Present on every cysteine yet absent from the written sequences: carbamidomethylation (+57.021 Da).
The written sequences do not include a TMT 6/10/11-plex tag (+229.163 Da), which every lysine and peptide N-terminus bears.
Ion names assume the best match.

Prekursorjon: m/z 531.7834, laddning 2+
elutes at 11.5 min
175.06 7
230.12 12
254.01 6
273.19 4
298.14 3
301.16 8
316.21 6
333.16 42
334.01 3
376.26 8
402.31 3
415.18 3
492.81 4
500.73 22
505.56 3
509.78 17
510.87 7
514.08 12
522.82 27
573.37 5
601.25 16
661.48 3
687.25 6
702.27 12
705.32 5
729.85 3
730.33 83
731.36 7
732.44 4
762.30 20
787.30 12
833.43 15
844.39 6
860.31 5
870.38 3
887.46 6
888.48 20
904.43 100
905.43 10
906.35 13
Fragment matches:
| m/z | ion |
|---|---|
| 175.06 | y1 |
| 333.16 | y3 |
| 705.32 | y6 |
| 762.30 | y7 |
| 301.16 | b1 |
| 415.18 | b3 |
| 601.25 | b4 |
| 730.33 | b5 |
| 787.30 | b6 |
| 888.48 | b7 |
| 687.25 | y6-H2O |
| 870.38 | b7-H2O |
| 273.19 | a1 |
| 573.37 | a4 |
| 860.31 | a7 |
| 522.82 | parent-H2O 2+ |
| 731.36 | b5 13C |
Potential peptides: {"AGGWEGTR": "99%"}
Formula: C43[13C]4H72N13[15N]O14
Matched intensity: 50%
From protein: Flavohemoprotein (hmp, Q7ABK6)
Residues: 146-153
Order not shown by the fragments: none

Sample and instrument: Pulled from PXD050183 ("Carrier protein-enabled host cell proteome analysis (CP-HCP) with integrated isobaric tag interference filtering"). The material is from Escherichia coli. Conditions of this sample: strain: DH5-alpha; material: cell lysate digest; medium: LB broth. Cleavage enzyme: trypsin. Fragmentation by CID; spectra measured on Orbitrap Fusion. Fragment tolerance: 0.5 m/z.